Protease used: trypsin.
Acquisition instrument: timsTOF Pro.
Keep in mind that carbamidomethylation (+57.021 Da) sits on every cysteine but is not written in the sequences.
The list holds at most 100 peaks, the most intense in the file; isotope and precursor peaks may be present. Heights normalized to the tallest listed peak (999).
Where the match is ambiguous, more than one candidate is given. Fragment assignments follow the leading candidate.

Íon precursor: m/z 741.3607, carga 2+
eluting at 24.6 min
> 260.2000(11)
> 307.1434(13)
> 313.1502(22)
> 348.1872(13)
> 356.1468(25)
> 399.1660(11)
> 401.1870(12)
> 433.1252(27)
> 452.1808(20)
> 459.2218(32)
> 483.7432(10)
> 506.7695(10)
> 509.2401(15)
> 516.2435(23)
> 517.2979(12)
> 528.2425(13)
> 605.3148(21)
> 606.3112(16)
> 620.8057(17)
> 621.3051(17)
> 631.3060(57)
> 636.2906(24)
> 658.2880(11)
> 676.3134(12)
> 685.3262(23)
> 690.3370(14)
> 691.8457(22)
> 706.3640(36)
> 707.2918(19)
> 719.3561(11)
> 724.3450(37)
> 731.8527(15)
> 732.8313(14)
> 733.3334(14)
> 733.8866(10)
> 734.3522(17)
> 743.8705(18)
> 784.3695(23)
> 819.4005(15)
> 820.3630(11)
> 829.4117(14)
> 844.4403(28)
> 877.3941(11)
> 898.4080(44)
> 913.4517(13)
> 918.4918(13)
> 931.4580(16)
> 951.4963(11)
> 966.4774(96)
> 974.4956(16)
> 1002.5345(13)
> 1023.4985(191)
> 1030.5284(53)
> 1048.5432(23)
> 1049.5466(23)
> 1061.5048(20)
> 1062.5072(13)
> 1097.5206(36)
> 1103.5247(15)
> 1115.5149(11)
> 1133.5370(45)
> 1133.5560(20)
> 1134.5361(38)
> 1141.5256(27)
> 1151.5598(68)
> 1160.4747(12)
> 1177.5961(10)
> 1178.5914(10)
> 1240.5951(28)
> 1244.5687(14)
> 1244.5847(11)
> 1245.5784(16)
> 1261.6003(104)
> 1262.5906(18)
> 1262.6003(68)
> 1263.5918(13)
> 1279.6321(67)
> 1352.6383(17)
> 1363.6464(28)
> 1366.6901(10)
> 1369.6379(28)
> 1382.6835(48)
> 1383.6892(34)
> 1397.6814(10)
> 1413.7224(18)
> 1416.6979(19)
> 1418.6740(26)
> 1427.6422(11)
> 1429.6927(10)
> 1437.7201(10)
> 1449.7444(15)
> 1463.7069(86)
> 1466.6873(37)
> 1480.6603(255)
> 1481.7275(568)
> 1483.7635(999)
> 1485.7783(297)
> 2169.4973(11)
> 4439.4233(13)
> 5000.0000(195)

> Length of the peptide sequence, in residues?
A total of 13 residues.

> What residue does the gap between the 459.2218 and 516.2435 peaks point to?
The step is 57.0217; glycine (G) has residue mass 57.0215 and matches it.

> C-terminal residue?
Lysine, K.

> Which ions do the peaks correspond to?
260.2000 (y2+ +IK); 605.3148 (y5+ +TED); 706.3640 (y6+ +T); 966.4774 (y8+ +PY); 483.7432 (y8++); 1023.4985 (y9+ +G); 1151.5598 (y10+ +Q); 1279.6321 (y11+ +Q); 459.2218 (b4+); 516.2435 (b5+ +G); 877.3941 (b8+ +PYT); 1133.5560 (y10-H2O+); 1261.6003 (y11-H2O+); 631.3060 (y11-H2O++); 1363.6464 (y12-NH3+); 313.1502 (b3-H2O+); 1262.6003 (y11-H2O+ M+1)

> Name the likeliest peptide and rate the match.
TTQQGPYTTEDIK
Confidence: 99%

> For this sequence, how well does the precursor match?
The error is +1.5 ppm, given a calculated m/z of 741.3596.

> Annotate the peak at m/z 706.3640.
m/z 706.3640 is y6+: the last 6 residues (TTEDIK), charge 1+.

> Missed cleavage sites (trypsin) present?
No, none.

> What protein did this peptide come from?
Integrator complex subunit 11 (IZO911_LOCUS11488, A0A813YM33, Adineta steineri), residues 115 to 127 (other genes whose proteins hold it: 5).